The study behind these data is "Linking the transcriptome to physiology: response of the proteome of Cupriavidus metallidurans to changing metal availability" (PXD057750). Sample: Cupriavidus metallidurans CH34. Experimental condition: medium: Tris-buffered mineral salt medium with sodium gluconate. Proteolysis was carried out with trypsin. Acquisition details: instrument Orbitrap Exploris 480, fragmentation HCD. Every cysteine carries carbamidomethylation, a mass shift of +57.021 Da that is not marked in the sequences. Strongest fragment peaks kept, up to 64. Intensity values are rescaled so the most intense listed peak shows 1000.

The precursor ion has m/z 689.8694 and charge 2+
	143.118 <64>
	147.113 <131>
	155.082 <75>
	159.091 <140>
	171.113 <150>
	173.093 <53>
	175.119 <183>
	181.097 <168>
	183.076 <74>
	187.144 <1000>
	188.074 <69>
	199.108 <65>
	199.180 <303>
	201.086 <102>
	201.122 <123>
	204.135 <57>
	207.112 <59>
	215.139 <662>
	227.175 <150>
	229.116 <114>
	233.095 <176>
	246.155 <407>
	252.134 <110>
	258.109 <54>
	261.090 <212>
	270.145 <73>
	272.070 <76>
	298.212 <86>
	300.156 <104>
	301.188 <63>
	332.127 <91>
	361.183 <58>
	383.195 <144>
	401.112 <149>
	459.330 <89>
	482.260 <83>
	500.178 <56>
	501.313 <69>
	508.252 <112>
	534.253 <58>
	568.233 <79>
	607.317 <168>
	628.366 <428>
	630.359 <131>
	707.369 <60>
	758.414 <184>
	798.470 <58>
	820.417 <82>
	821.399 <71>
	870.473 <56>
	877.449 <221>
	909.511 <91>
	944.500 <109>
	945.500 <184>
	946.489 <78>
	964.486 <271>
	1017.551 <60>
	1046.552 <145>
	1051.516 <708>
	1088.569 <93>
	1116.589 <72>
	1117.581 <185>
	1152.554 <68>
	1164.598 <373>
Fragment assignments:
y1	175.119
y2	246.155
y3	361.183
y4	508.252
y5	607.317
y8	877.449
y9	964.486
y10	1051.516
y11	1164.598
b2	215.139
a2	187.144
int(LL-CO)	199.180
int(LS)	201.122
int(LL)	227.175
Putative peptide: TLLSSGNVVFDAR [very strong, 99%]
Molecular formula: C60H99N17O20 | Theoretical neutral mass: 1377.7252 Da | Precursor mass error: -0.7 ppm | Bonds covered: 9 of 12 | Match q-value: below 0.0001 | Protein's organism: Cupriavidus metallidurans | Precursor neutral mass: 1377.724 Da | Stretches of unproven order: T1-L2, G6-V8
Probable co-eluting peptide: MEATWQEVLNR, charge 2, m/z 688.84; its peaks: b2 261.090, b3 332.127, y4 501.313, y5 630.359, y6 758.414